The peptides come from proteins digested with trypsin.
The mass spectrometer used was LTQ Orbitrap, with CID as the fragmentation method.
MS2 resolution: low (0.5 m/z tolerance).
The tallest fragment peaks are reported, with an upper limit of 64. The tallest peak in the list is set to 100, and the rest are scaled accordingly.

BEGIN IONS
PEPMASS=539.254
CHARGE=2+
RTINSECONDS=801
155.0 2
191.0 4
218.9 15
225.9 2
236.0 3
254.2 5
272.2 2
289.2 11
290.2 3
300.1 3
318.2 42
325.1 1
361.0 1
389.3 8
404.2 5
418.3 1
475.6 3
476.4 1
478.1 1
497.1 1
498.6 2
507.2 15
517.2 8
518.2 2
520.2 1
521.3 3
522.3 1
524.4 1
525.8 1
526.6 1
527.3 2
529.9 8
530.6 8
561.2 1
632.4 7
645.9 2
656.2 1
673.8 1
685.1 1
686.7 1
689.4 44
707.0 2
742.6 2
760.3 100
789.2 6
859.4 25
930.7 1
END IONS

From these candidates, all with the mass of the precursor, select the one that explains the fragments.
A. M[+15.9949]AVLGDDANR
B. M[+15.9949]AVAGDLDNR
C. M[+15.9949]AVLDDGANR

Answer B: M[+15.9949]AVAGDLDNR. Totals of matched b and y ions: 8 for A, 13 for B and 7 for C.

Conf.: confident, 99%
Interpreted peaks:
760.3 → y7
689.4 → y6
318.2 → b3
859.4 → y8
218.9 → b2
289.2 → y2
517.2 → y4
389.3 → b4
632.4 → y5
789.2 → b8
404.2 → y3
191.0 → a2
300.1 → b3-H2O
518.2 → y4 iso1